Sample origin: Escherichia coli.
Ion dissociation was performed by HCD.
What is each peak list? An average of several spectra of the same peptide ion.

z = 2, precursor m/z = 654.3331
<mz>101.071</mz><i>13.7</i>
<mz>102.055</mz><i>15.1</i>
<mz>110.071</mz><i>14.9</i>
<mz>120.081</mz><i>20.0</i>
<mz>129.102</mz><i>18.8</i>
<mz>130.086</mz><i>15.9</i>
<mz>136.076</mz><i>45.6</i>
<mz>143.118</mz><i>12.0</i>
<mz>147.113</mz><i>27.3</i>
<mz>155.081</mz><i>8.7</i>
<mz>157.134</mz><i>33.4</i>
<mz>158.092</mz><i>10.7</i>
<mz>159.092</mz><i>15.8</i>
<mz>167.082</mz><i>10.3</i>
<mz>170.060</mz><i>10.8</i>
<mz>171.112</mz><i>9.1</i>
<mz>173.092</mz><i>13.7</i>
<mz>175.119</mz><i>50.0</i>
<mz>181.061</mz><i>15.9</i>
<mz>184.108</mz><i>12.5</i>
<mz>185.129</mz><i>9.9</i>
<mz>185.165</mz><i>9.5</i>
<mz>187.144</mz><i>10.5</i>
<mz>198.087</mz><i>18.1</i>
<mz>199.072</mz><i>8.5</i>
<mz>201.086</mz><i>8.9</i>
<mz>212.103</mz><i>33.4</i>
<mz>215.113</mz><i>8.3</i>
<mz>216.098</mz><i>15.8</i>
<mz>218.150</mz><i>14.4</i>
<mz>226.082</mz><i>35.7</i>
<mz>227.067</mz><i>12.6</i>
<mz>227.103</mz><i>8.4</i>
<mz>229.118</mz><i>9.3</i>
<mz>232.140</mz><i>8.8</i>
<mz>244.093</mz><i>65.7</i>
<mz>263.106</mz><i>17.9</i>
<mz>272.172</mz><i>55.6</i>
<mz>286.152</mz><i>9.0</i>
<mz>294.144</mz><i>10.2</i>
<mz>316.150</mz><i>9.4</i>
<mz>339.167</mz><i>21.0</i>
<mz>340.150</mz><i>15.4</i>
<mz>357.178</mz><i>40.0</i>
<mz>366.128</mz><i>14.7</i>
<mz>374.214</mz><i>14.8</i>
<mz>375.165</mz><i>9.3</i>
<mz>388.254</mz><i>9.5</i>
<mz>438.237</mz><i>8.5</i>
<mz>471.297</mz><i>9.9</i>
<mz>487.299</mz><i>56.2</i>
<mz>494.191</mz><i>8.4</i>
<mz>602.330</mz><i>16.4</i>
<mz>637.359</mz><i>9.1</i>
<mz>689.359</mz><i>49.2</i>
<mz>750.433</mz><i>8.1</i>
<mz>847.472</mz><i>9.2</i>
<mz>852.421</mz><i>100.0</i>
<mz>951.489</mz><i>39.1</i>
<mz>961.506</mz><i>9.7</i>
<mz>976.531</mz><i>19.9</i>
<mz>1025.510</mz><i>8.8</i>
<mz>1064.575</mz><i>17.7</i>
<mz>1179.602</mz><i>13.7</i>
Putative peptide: QDLVYSDLAAGR
Reliability: 0.99
Not ruled out: none
Intensity explained: 59%
Cleavages seen: 10 of 11
Protein match: Lysine/arginine/ornithine-binding periplasmic protein (argT, P09551)
Protein's organism: Escherichia coli
Order taken from the database: none
Ion assignments: 175.119 [y1], 232.140 [y2], 374.214 [y4], 487.299 [y5], 602.330 [y6], 689.359 [y7], 852.421 [y8], 951.489 [y9], 1064.575 [y10], 1179.602 [y11], 244.093 [b2], 357.178 [b3], 158.092 [y1-NH3], 215.113 [y2-NH3], 286.152 [y3-NH3], 226.082 [b2-H2O], 227.067 [b2-NH3], 339.167 [b3-H2O], 340.150 [b3-NH3], 438.237 [b4-H2O], 101.071 [a1], 216.098 [a2], 157.134 [internal LA-CO], 185.129 [internal LA], 229.118 [internal DL], 316.150 [internal SDL], 366.128 [internal YSD], 136.076 [imm(Y)]